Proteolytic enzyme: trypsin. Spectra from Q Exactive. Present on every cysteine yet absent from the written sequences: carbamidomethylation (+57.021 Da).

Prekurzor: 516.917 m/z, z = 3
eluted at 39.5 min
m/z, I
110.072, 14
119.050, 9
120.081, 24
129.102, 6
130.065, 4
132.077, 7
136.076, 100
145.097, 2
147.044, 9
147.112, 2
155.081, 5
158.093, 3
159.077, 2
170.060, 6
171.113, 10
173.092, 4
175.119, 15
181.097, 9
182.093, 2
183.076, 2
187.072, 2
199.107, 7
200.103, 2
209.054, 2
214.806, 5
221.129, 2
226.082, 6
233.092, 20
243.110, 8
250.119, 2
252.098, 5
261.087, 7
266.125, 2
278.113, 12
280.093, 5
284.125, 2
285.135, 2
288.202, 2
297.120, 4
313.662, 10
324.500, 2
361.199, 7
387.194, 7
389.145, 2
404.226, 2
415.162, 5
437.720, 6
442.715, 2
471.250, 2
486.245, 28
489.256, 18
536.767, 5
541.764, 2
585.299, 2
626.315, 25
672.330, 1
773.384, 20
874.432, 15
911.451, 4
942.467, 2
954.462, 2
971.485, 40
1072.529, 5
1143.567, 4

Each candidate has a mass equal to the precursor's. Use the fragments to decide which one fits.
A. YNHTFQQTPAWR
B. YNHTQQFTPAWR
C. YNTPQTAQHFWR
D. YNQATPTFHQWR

D, i.e. YNQATPTFHQWR. The matched b and y ions number 3 for A, 3 for B, 5 for C and 15 for D.

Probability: 0.99
Assigned peaks:
- immonium H, 110.072
- immonium F, 120.081
- immonium Y, 136.076
- int AT-CO, 145.097
- int AT-H2O, 155.081
- y1-NH3, 158.093
- int TP-CO, 171.113
- int AT, 173.092
- y1, 175.119
- int TP-H2O, 181.097
- int TP, 199.107
- int QA, 200.103
- int NQ, 243.110
- a2, 250.119
- b2-NH3, 261.087
- int HQ, 266.125
- b2, 278.113
- int FH, 285.135
- y4²⁺, 313.662
- y2, 361.199
- y5²⁺, 387.194
- b3-NH3, 389.145
- y6²⁺, 437.720
- y3-H2O, 471.250
- y7²⁺, 486.245
- y3, 489.256
- y8²⁺, 536.767
- y4, 626.315
- y5, 773.384
- y6, 874.432
- y7-NH3, 954.462
- y7, 971.485
- y8, 1072.529
- y9, 1143.567